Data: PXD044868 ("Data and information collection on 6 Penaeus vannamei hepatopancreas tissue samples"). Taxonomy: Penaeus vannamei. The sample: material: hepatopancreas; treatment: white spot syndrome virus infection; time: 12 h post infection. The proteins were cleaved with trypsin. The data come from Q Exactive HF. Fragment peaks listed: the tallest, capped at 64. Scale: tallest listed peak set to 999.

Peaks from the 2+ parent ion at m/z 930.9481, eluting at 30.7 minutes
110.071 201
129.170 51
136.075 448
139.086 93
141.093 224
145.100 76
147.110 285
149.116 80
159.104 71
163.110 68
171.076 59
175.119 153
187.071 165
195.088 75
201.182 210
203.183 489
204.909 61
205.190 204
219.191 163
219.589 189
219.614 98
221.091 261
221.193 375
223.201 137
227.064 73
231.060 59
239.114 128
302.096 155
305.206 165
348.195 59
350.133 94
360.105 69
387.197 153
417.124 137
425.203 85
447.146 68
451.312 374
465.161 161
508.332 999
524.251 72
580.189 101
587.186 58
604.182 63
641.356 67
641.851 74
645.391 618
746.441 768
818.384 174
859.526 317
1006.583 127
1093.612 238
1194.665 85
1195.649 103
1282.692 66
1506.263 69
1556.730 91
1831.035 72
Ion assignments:
m/z 110.071: H immonium
m/z 136.075: Y immonium
m/z 187.071: int(GE)
m/z 195.088: int(HG)
m/z 221.091: b2
m/z 231.060: int(DD)
m/z 239.114: int(TH)
m/z 302.096: int(GED)
m/z 350.133: b3
m/z 417.124: int(GEDD)
m/z 447.146: b4-H2O
m/z 451.312: y1
m/z 465.161: b4
m/z 508.332: y2
m/z 580.189: b5
m/z 641.356: y9^2
m/z 645.391: y3
m/z 746.441: y4
m/z 859.526: y5
m/z 1006.583: y6
m/z 1093.612: y7
m/z 1194.665: y8
Interpretation: YGEDDSTSFITHGK(itraq8) - confident
Mods: an iTRAQ 8-plex tag on K14
Theoretical neutral mass: 1859.8844 Da
Error: -1.5 ppm
Protein's organism: Penaeus vannamei
Neutral mass: 1859.882 Da